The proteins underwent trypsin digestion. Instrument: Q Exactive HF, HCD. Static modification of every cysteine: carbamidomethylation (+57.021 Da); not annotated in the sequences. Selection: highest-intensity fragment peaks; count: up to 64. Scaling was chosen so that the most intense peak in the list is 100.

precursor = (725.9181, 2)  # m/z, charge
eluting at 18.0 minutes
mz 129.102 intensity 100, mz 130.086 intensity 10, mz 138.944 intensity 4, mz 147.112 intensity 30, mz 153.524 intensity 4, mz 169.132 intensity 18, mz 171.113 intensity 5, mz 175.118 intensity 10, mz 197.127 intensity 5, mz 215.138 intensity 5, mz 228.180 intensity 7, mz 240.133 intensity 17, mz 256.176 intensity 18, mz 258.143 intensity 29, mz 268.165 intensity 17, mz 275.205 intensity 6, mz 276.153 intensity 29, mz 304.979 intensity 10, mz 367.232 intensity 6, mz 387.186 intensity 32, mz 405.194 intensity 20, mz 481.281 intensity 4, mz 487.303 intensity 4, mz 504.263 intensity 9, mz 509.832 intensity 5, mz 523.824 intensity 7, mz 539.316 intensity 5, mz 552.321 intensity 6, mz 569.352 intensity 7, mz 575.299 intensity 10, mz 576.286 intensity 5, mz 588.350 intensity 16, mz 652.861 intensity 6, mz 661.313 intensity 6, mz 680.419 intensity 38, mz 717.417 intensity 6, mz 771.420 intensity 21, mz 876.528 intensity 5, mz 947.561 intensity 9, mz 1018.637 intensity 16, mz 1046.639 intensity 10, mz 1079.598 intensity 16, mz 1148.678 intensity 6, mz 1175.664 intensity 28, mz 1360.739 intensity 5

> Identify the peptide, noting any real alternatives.
#1 RVPQAKPVAVEEK - firm

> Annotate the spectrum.
y1-H2O	129.102
b6	680.419
y3-H2O	387.186
y1	147.112
y2	276.153
y2-H2O	258.143
b11	1175.664
y7	771.420
y3	405.194
internal VP-CO	169.132
b2	256.176
internal PVA	268.165
b11++	588.350
y1-NH3	130.086
y5	575.299
b10	1046.639
b9	947.561
y4	504.263
b10++	523.824
a2	228.180
b12++	652.861
b5	552.321
internal PVAV	367.232
b8	876.528
internal VA	171.113
internal VP	197.127
b4	481.281

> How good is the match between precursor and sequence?
Compared with the calculated m/z (725.9225), the error amounts to -6.0 ppm.

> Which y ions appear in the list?
y1, y2, y3, y4, y5 and y7.